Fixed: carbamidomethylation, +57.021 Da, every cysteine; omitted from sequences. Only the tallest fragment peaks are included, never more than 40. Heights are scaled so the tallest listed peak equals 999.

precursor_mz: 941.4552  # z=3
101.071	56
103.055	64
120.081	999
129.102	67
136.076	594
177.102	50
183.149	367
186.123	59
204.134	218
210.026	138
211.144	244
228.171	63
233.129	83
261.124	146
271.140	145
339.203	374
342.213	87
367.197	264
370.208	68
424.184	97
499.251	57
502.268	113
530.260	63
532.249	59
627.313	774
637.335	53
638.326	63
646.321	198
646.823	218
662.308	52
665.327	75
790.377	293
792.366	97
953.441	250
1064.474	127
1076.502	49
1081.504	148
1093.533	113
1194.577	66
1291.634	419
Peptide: VGNVEYFGLGGYAGFPLQYYPYYGK [99%]
Theoretical neutral mass: 2821.3428 Da
Precursor mass error: +0.3 ppm
Intensity explained: 92%
Protein: Sodium/potassium-transporting ATPase subunit beta (ATP1B1, A0ABI7W9M3)
Neutral mass: 2821.344 Da
Order not shown by the fragments: V1-N3, F7-G11, Y12-F15, G24-K25
Ions assigned: 101.071 -> immonium Q | 120.081 -> immonium F | 129.102 -> a2 | 136.076 -> immonium Y | 183.149 -> int(PL-CO) | 186.123 -> y2-H2O | 204.134 -> y2 | 211.144 -> int(PL) | 233.129 -> int(YP-CO) | 261.124 -> int(YP) | 271.140 -> b3 | 339.203 -> int(PLQ) | 342.213 -> a4 | 367.197 -> y3 | 370.208 -> b4 | 424.184 -> int(YYP) | 499.251 -> b5 | 502.268 -> int(PLQY) | 530.260 -> y4 | 627.313 -> y5 | 646.321 -> y10++ | 646.823 -> y10++ M+1 | 662.308 -> b6 | 665.327 -> int(PLQYY) | 790.377 -> y6 | 953.441 -> y7 | 1064.474 -> y8-NH3 | 1076.502 -> b11-NH3 | 1081.504 -> y8 | 1093.533 -> b11 | 1194.577 -> y9 | 1291.634 -> y10

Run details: Sample species: Felis catus. Sample conditions: strain: domestic short hair; material: kidney; health: AA amyloidosis with renal failure; setting: animal shelter. Proteolysis: trypsin. MS2 spectra: HCD, acquired on Q Exactive.